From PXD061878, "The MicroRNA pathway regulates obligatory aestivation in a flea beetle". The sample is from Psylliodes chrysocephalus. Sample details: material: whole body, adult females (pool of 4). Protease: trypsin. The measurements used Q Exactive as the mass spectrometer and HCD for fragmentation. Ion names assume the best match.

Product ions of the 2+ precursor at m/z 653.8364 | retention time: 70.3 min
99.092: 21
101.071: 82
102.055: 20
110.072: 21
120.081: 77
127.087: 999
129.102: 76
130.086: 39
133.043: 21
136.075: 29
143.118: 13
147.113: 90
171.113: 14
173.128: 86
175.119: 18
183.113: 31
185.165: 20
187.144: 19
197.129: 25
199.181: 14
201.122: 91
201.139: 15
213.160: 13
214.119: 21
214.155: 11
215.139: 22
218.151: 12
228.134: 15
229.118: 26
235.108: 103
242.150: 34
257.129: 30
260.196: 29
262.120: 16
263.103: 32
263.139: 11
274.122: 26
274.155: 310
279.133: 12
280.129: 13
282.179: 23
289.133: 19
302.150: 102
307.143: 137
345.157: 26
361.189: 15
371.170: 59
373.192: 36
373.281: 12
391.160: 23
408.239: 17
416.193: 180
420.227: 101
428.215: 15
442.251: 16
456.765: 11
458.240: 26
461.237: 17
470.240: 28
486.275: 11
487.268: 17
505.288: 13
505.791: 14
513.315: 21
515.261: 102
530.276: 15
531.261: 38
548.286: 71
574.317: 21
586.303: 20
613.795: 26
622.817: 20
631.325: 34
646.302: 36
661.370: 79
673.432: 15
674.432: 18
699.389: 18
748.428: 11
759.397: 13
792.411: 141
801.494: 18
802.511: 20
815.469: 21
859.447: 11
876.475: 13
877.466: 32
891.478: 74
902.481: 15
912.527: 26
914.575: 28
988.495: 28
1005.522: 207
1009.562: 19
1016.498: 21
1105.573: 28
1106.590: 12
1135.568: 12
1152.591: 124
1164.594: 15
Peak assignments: [(147.113, "y1"), (307.143, "y2"), (420.227, "y3"), (548.286, "y4"), (661.370, "y5"), (792.411, "y6"), (891.478, "y7"), (1005.522, "y8"), (1152.591, "y9"), (302.150, "b2"), (416.193, "b3"), (515.261, "b4"), (646.302, "b5"), (129.102, "y1-H2O"), (130.086, "y1-NH3"), (289.133, "y2-H2O"), (530.276, "y4-H2O"), (531.261, "y4-NH3"), (988.495, "y8-NH3"), (1135.568, "y9-NH3"), (127.087, "a1"), (274.155, "a2"), (487.268, "a4"), (214.119, "NV internal"), (214.155, "LQ-CO internal"), (242.150, "LQ internal"), (262.120, "FN internal"), (274.122, "LC[Carbamidomethyl] internal"), (345.157, "NVM internal"), (361.189, "FNV internal"), (373.192, "MLQ internal"), (458.240, "NVML internal"), (486.275, "MLQL internal"), (101.071, "imm. Q"), (120.081, "imm. F"), (133.043, "imm. C(cam)")]
Assignment: [Carbamidomethyl]-PFNVMLQLC[Carbamidomethyl]K - 0.85
Modifications: carbamidomethylation on the N-terminus and carbamidomethylation on C9
Error: +0.7 ppm
Source protein: Uncharacterized protein (PSYICH_LOCUS10994, A0A9P0D3R4)
Position in protein: 2-11
Species: Psylliodes chrysocephalus
Measured neutral mass: 1305.658 Da